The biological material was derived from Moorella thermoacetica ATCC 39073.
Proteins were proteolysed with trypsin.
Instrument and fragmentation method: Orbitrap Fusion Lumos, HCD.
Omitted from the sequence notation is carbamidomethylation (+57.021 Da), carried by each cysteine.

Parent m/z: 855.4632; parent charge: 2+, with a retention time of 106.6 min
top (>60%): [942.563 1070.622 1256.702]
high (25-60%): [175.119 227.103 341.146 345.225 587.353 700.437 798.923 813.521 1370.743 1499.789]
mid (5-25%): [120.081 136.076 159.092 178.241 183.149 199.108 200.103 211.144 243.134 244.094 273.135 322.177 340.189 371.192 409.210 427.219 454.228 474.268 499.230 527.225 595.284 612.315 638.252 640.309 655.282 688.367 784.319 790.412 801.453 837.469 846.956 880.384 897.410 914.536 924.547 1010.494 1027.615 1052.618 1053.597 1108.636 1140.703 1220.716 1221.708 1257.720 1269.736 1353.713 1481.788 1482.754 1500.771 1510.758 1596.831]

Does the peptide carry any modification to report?
No reportable modification.

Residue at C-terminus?
Arginine (R)

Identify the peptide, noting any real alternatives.
- LPENWQEIILEGLR, almost certain

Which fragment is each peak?
175.119,y1
345.225,y3
474.268,y4
587.353,y5
700.437,y6
813.521,y7
942.563,y8
1070.622,y9
1256.702,y10
1370.743,y11
1499.789,y12
1596.831,y13
798.923,y13++
211.144,b2
340.189,b3
454.228,b4
640.309,b5
897.410,b7
1010.494,b8
924.547,y8-H2O
1052.618,y9-H2O
1053.597,y9-NH3
1353.713,y11-NH3
1481.788,y12-H2O
1482.754,y12-NH3
790.412,y13-NH3++
322.177,b3-H2O
880.384,b7-NH3
183.149,a2
612.315,a5
846.956,prec-NH3++
199.108,internal PE-CO
227.103,internal PE
243.134,internal EI
244.094,internal EN
341.146,internal PEN
371.192,internal QEI
527.225,internal PENW
655.282,internal PENWQ
159.092,imm W